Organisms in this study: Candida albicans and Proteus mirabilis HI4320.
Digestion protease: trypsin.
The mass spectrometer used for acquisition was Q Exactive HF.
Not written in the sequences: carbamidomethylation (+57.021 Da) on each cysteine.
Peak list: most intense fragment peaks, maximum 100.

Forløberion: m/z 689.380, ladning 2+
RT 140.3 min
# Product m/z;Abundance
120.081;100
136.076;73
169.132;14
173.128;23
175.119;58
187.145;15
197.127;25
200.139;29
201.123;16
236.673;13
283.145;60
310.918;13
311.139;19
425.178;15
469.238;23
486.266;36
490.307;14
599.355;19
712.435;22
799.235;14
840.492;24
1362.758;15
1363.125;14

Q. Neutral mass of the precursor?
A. Taking the proton mass 1.00728 off the m/z and then multiplying by 2 gives 1376.745 Da.

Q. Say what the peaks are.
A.
- 175.119: y1
- 486.266: y4
- 599.355: y5
- 712.435: y6
- 840.492: y7
- 311.139: b2
- 425.178: b3
- 469.238: y4-NH3
- 283.145: a2
- 169.132: int(PV-CO)
- 197.127: int(PV)
- 120.081: imm. F
- 136.076: imm. Y

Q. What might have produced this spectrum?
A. {"FYNIQLLPVDR": 0.99}